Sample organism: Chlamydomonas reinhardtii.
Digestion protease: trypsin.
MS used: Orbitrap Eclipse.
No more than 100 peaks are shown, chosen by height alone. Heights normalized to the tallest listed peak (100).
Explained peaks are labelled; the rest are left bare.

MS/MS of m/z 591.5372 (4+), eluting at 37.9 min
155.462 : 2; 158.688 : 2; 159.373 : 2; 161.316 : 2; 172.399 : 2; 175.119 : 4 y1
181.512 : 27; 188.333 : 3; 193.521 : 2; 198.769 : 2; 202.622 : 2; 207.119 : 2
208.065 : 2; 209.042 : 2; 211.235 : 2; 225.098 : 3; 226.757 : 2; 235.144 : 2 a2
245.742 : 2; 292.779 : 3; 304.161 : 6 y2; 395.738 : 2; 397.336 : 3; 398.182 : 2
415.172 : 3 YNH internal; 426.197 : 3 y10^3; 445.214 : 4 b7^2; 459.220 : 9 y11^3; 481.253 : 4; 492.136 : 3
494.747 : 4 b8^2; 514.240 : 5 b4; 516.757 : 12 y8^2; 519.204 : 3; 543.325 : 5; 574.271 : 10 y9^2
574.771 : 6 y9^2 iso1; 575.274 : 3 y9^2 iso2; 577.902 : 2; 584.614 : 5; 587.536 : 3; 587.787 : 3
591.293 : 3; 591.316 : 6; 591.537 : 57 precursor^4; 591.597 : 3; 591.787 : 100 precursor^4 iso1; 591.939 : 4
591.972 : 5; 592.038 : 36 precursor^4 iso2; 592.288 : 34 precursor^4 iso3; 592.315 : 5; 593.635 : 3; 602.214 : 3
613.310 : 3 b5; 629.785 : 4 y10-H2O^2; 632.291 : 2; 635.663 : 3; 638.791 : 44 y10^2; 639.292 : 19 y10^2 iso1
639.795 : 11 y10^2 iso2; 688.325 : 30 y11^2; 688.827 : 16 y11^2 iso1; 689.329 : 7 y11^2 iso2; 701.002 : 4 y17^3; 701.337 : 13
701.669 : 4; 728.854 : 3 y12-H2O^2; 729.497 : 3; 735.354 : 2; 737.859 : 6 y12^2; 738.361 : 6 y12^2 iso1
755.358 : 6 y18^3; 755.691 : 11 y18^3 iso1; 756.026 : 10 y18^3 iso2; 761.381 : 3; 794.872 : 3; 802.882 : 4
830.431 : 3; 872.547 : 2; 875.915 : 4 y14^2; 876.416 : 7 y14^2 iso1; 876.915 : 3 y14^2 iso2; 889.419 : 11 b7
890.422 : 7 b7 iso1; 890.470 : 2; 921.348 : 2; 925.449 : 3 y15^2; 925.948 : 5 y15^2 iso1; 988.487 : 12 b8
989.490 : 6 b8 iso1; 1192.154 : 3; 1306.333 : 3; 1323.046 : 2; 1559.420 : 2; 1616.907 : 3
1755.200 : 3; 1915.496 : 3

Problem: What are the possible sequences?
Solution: VYNHVFEVVEDGREKEEER
Confidence in the match: very high

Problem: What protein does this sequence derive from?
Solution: Uncharacterized protein (CHLRE_17g702250v5, A0A2K3CP03), residues 1162 to 1180.

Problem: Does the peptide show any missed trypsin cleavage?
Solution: The peptide has 2, after R13 and K15.

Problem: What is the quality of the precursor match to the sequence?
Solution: Calculated m/z: 591.5370; error: +0.3 ppm.